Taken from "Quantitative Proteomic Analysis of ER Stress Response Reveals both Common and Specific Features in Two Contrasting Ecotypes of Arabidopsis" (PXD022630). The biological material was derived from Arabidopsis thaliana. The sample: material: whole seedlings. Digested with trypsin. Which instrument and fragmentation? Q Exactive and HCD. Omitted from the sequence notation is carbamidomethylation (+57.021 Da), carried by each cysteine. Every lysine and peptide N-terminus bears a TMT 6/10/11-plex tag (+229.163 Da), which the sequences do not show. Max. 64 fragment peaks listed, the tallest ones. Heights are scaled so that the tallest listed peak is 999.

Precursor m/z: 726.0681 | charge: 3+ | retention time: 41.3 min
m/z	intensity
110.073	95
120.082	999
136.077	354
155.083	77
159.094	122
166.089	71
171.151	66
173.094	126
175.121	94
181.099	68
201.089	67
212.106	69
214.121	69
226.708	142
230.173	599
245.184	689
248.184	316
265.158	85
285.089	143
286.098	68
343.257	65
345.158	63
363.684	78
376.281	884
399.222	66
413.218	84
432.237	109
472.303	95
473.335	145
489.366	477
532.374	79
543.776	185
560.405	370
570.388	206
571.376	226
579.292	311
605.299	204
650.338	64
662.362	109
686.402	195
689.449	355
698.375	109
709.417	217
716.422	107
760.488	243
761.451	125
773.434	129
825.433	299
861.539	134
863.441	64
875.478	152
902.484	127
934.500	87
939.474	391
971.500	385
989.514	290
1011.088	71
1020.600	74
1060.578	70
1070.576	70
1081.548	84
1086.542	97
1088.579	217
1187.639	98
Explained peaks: y1 +K 376.281, y2 +L 489.366, y2++ 245.184, y3 +A 560.405, y4 +E 689.449, y5 +A 760.488, y6 +T 861.539, b3 +AMM(ox) 579.292, b5 +FV 825.433, b6 +N 939.474, b7 +F 1086.542, b4-CH4SO 662.362, b6-CH4SO 875.478, internal AT-H2O 155.083, internal AT 173.094, internal AE 201.089, internal VN 214.121, imm(F) 120.082, whole tag 230.173
Peptide matches:
1. AMM(ox)FVNFTGATAEALK (0.75)
2. AM(ox)MFVNFTGATAEALK (0.20)